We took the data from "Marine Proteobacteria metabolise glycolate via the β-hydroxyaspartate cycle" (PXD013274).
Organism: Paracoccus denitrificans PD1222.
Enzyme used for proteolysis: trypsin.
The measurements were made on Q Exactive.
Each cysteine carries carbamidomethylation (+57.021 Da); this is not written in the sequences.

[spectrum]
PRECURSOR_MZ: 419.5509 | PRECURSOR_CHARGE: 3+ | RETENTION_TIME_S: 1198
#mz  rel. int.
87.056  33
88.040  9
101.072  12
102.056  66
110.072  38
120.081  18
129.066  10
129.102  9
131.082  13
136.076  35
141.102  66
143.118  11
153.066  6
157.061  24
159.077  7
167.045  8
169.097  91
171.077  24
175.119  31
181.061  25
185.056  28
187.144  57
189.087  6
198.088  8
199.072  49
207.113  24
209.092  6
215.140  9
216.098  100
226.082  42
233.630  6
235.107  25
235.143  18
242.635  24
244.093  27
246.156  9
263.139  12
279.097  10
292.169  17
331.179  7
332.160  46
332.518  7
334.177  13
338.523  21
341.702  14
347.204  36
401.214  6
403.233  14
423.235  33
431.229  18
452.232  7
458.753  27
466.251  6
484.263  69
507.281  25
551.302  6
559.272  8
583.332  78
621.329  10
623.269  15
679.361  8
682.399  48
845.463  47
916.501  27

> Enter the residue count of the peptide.
Its length is 11 residues.

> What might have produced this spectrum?
NEPAYVVHTAR (99%)

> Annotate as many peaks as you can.
a1 87.056, immonium E 102.056, immonium H 110.072, immonium Y 136.076, PA-CO internal 141.102, PA internal 169.097, y1 175.119, AY-CO internal 207.113, a2 216.098, b2-H2O 226.082, y4-H2O^2 233.630, AY internal 235.107, YV-CO internal 235.143, y4^2 242.635, b2 244.093, y2 246.156, YV internal 263.139, y5^2 292.169, PAY internal 332.160, AYV internal 334.177, y9^3 338.523, y6^2 341.702, y3 347.204, y7^2 423.235, PAYV internal 431.229, y8^2 458.753, y4-H2O 466.251, y4 484.263, y9^2 507.281, y5 583.332, y6 682.399, y7 845.463, y8 916.501